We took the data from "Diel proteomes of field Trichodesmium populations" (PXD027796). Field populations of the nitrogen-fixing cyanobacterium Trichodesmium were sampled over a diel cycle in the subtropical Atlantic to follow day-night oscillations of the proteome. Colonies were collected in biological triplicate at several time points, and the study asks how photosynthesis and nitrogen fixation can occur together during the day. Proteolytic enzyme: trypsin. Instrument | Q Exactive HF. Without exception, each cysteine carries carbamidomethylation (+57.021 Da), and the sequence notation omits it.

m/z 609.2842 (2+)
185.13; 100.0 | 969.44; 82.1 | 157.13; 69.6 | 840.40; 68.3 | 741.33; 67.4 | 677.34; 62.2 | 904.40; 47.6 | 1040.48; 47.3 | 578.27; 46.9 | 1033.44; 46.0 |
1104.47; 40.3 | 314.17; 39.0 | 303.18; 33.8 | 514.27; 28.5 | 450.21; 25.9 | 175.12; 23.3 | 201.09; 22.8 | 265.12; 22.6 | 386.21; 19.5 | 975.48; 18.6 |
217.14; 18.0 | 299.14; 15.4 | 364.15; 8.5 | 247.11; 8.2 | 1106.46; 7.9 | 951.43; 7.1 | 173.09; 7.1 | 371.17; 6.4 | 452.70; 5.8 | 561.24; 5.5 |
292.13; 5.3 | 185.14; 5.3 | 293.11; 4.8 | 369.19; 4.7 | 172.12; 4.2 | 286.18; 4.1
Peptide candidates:
1) IAEYYQM[Oxidation]GAR, 99%
Mods: oxidation on M7 | Elemental formula: C53H80N14O17S | Theoretical neutral mass: 1216.5547 Da | Mass error: -0.7 ppm | Bonds covered: 8 of 9 | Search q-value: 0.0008 | Order not shown by the fragments: G8-A9
Ion assignments:
- a2, 157.13
- internal-AE-CO, 173.09
- y1, 175.12
- b2, 185.13
- internal-AE, 201.09
- internal-EY-CO, 265.12
- a3, 286.18
- internal-YQ, 292.13
- internal-EY, 293.11
- y3, 303.18
- b3, 314.17
- internal-AEY, 364.15
- y6++, 371.17
- y4-CH4SO, 386.21
- y4, 450.21
- y7++, 452.70
- y5-CH4SO, 514.27
- y5-NH3, 561.24
- y5, 578.27
- y6-CH4SO, 677.34
- y6, 741.33
- y7-CH4SO, 840.40
- y7, 904.40
- y8-CH4SO, 969.44
- y8, 1033.44
- y9-CH4SO, 1040.48
- y9, 1104.47